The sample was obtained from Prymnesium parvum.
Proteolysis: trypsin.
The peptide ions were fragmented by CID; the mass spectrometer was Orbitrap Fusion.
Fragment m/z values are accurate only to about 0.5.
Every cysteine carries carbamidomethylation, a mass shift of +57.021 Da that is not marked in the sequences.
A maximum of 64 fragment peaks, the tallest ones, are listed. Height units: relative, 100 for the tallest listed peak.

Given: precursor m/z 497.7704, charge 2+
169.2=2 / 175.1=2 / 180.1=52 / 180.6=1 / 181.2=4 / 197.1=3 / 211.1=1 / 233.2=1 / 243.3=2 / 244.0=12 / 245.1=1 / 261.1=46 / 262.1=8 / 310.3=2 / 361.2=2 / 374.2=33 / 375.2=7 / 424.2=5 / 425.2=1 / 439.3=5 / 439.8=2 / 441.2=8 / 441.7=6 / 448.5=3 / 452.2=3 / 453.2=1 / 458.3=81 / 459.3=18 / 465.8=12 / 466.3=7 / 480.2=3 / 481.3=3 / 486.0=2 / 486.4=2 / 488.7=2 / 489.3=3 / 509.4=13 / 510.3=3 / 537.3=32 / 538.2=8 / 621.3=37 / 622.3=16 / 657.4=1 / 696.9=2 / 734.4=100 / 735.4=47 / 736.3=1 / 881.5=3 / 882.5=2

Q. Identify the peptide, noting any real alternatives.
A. IM(+15.99)LYPSRV (99%)

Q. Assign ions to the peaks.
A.
* 361.2 = y3
* 458.3 = y4
* 621.3 = y5
* 734.4 = y6
* 881.5 = y7
* 261.1 = b2
* 374.2 = b3
* 537.3 = b4
* 439.3 = b7++
* 233.2 = a2
* 509.4 = a4
* 441.2 = y4-NH3 or y7++
* 375.2 = b3 M+1
* 459.3 = y4 M+1
* 538.2 = b4 M+1
* 622.3 = y5 M+1
* 735.4 = y6 M+1
* 882.5 = y7 M+1